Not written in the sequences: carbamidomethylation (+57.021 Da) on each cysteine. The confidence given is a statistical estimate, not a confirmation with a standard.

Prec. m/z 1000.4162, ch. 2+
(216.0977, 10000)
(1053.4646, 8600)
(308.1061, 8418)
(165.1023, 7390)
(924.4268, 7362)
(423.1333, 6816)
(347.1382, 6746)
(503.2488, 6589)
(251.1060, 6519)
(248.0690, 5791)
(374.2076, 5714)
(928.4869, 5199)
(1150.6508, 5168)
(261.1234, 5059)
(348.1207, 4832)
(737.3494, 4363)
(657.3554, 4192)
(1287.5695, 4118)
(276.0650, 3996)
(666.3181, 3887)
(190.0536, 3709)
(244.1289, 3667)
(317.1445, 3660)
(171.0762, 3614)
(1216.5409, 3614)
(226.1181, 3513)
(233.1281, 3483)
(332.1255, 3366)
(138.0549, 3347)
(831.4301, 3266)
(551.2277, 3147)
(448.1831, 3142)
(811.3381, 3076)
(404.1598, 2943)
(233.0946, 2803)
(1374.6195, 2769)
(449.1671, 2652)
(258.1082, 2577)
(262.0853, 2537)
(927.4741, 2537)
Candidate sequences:
  FCDKPYLEYASCTNTM | high, 99%
Modifications: only the fixed ones | Precursor error: +0.8 ppm | Intensity explained: 70% | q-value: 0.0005 | Source protein: CUB domain-containing protein (JEQ12_011725, A0A836CSK9) | Position in protein: 214-229 | Peptide ends: one end was not made by the enzyme | Order not shown by the fragments: F1-C2, P5-Y6, S11-N14, T15-M16
Peak identities: 251.11 y2+, 308.11 b2+, 423.13 b3+, 551.23 b4+, 811.34 b6+, 924.43 b7+, 1053.46 b8+, 1216.54 b9+, 1287.57 b10+, 233.09 y2-H2O+, 347.14 y3-H2O+, 348.12 y3-NH3+, 448.18 y4-H2O+, 449.17 y4-NH3+, 216.10 internal-TN, 233.13 internal-PY-CO, 244.13 internal-DK, 248.07 internal-SC, 261.12 internal-PY, 262.09 internal-CT, 276.07 internal-CD, 317.14 internal-TNT, 374.21 internal-PYL, 404.16 internal-CDK, 503.25 internal-PYLE, 737.35 internal-PYLEYA

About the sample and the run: Biological source: Ovis aries. Sample details: strain: hair sheep. The peptides result from digestion with trypsin. The instrument was Q Exactive Plus.